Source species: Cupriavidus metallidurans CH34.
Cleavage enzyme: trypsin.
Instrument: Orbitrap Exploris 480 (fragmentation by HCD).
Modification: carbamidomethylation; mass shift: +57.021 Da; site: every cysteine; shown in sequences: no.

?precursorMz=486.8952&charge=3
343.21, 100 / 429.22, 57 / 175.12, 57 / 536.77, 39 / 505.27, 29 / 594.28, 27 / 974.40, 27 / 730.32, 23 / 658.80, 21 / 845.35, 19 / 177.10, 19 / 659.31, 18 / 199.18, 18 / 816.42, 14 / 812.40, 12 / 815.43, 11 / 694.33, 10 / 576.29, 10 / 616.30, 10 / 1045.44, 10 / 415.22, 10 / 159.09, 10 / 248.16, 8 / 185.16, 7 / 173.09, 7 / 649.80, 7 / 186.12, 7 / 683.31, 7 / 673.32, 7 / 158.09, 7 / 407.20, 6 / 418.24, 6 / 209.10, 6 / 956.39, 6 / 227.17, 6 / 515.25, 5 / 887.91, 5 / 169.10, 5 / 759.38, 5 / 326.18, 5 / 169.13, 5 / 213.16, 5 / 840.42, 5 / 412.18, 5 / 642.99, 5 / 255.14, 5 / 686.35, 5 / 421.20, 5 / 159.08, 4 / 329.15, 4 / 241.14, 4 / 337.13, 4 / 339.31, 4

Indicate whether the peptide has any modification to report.
Modifications to report: none.

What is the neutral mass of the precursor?
1457.664 Da = 3 × (m/z − 1.00728).

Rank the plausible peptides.
AAEDGWNTRDPAR - very high, 99%

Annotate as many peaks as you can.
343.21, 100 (y3) / 429.22, 57 (unknown) / 175.12, 57 (y1) / 536.77, 39 (y9 2+) / 505.27, 29 (unknown) / 594.28, 27 (y10 2+) / 974.40, 27 (unknown) / 730.32, 23 (unknown) / 658.80, 21 (y11 2+) / 845.35, 19 (b8) / 177.10, 19 (unknown) / 659.31, 18 (unknown) / 199.18, 18 (unknown) / 816.42, 14 (unknown) / 812.40, 12 (y7-NH3) / 815.43, 11 (unknown) / 694.33, 10 (y12 2+) / 576.29, 10 (unknown) / 616.30, 10 (unknown) / 1045.44, 10 (unknown) / 415.22, 10 (y7 2+) / 159.09, 10 (imm(W)) / 248.16, 8 (unknown) / 185.16, 7 (unknown) / 173.09, 7 (unknown) / 649.80, 7 (y11-H2O 2+) / 186.12, 7 (unknown) / 683.31, 7 (unknown) / 673.32, 7 (unknown) / 158.09, 7 (y1-NH3) / 407.20, 6 (unknown) / 418.24, 6 (unknown) / 209.10, 6 (unknown) / 956.39, 6 (unknown) / 227.17, 6 (unknown) / 515.25, 5 (unknown) / 887.91, 5 (unknown) / 169.10, 5 (int. PA) / 759.38, 5 (unknown) / 326.18, 5 (y3-NH3) / 169.13, 5 (unknown) / 213.16, 5 (unknown) / 840.42, 5 (unknown) / 412.18, 5 (unknown) / 642.99, 5 (unknown) / 255.14, 5 (unknown) / 686.35, 5 (unknown) / 421.20, 5 (unknown) / 159.08, 4 (unknown) / 329.15, 4 (unknown) / 241.14, 4 (unknown) / 337.13, 4 (unknown) / 339.31, 4 (unknown)

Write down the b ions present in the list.
b8.